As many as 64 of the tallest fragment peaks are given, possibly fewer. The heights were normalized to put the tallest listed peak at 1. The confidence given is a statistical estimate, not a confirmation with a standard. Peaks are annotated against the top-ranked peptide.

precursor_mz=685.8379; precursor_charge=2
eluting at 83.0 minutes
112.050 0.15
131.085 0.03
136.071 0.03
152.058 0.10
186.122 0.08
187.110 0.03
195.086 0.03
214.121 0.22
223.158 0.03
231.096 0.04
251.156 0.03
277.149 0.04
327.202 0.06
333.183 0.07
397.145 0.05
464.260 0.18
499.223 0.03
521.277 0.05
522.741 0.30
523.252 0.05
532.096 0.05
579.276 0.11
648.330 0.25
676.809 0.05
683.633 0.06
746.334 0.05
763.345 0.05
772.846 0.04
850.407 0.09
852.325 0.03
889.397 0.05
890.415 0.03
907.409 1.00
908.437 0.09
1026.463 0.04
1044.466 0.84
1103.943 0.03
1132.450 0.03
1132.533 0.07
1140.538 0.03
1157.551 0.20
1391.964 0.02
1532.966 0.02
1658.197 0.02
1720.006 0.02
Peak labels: a2 = 186.12, internal-HG = 195.09, b2 = 214.12, b3 = 327.20, y3 = 333.18, internal-HGSD = 397.15, b4 = 464.26, b5 = 521.28, y10²⁺ = 522.74, y11²⁺ = 579.28, y6 = 648.33, y7-NH3 = 746.33, y7 = 763.35, y9-H2O = 889.40, y9 = 907.41, y10-H2O = 1026.46, y10 = 1044.47, y11-NH3 = 1140.54, y11 = 1157.55
Likeliest peptide: NVIHGSDSVESAR (confident, 99%)
Molecular formula: C55H91N19O22
Monoisotopic mass: 1369.6586 Da
Share of listed intensity explained: 76%
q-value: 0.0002
Source protein: Nucleoside diphosphate kinase 1 (NDK1, P39207)
Residues: 112-124
Protein's organism: Arabidopsis thaliana
Neutral mass: 1369.661 Da
Residues the ladder does not order: N1-V2, S8-E10, S11-R13

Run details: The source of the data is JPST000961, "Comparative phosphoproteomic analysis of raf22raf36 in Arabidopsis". The sample under study is from Arabidopsis thaliana. For digestion, trypsin was used. The experiment used TripleTOF 5600 as its mass spectrometer.